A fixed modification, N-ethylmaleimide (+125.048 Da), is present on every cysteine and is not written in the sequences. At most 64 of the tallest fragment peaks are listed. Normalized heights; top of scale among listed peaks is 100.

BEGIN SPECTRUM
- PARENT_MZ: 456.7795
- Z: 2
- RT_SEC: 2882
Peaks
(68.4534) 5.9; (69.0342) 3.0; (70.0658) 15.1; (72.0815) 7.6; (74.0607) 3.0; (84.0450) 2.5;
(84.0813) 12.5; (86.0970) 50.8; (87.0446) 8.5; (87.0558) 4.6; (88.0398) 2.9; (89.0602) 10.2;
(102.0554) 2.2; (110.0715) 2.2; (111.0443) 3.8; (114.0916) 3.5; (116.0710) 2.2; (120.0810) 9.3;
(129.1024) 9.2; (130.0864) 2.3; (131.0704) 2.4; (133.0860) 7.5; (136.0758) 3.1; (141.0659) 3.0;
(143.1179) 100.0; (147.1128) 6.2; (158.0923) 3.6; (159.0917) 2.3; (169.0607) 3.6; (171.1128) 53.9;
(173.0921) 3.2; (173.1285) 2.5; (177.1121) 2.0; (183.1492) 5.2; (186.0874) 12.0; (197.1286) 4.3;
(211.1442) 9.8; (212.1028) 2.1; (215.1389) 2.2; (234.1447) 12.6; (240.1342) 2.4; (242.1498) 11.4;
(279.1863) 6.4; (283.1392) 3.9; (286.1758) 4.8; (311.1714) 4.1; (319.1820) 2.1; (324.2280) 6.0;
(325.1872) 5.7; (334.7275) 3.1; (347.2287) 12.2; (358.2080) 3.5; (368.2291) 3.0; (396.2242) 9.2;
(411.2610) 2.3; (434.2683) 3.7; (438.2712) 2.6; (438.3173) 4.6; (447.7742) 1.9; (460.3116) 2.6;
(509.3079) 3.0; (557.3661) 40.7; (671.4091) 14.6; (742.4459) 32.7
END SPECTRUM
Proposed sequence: GLANPIISK
Match probability: 0.99
Calculated monoisotopic mass: 911.5440 Da | Bonds covered: 7 of 8 | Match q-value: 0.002 | Taxon: Caenorhabditis elegans | Measured neutral mass: 911.544 Da | Order taken from the database: G1-L2
Ion assignments:
  70.0658 P immonium
  84.0813 K-NH3 immonium
  86.0970 L/I immonium
  87.0558 N immonium
  129.1024 y1-H2O
  130.0864 y1-NH3
  143.1179 a2
  147.1128 y1
  158.0923 AN-CO internal
  171.1128 b2
  183.1492 PI-CO internal
  186.0874 AN internal
  211.1442 PI internal
  212.1028 NP internal
  234.1447 y2
  242.1498 b3
  279.1863 y5++
  283.1392 ANP internal
  324.2280 PII internal
  325.1872 NPI internal
  347.2287 y3
  396.2242 LANP internal
  411.2610 PIIS internal
  438.2712 NPII internal
  447.7742 p-H2O++
  460.3116 y4
  557.3661 y5
  671.4091 y6
  742.4459 y7

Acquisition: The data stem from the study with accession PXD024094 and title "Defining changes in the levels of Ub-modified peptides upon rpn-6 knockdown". The sample derives from Caenorhabditis elegans. Sample conditions: material: whole worms; genotype: wild type; time: day 5 of adulthood; extract: diGly (K-ε-GG) peptide enrichment; treatment: rpn-6 RNAi. The proteins had been digested by trypsin. Which instrument and fragmentation? Q Exactive HF and HCD.